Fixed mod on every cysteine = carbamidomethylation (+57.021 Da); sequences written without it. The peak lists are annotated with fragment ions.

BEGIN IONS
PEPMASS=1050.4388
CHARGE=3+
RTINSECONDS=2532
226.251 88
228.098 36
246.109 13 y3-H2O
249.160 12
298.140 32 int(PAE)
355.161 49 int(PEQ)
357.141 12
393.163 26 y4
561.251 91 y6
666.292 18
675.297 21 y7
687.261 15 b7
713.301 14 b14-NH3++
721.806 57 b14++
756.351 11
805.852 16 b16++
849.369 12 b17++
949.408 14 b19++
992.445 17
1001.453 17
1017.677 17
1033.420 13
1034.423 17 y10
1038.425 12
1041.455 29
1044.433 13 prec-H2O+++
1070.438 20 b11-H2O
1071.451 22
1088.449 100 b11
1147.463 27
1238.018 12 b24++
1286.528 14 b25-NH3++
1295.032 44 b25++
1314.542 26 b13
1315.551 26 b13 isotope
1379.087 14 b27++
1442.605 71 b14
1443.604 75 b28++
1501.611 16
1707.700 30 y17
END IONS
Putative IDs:
1. GGEQADEGKSEPEQPASAEAM(+15.99)ETENPAEGST (0.90)
Modifications: oxidation on M21
Molecular formula: C124H193N35O59S
Precursor mass error: +1.5 ppm
Intensity explained: 70%
Bonds covered: 12 of 30
Observed mass: 3148.295 Da
Order not shown by the fragments: G1-E7, G8-E11, P12-E13, P15-A16, A18-E19, A20-M21, E22-E24, P26-A27, G29-T31

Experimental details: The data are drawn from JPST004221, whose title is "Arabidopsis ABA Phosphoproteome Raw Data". Species sampled: Arabidopsis thaliana. Sample details: strain: Col-0; genotype: wild type; material: shoot; treatment: abscisic acid (ABA); dose: 50 µM; time: 90 min; extract: phosphopeptide enrichment (HAMMOC). Protease used: trypsin. The instrument in this experiment was Q Exactive; ions were fragmented by HCD.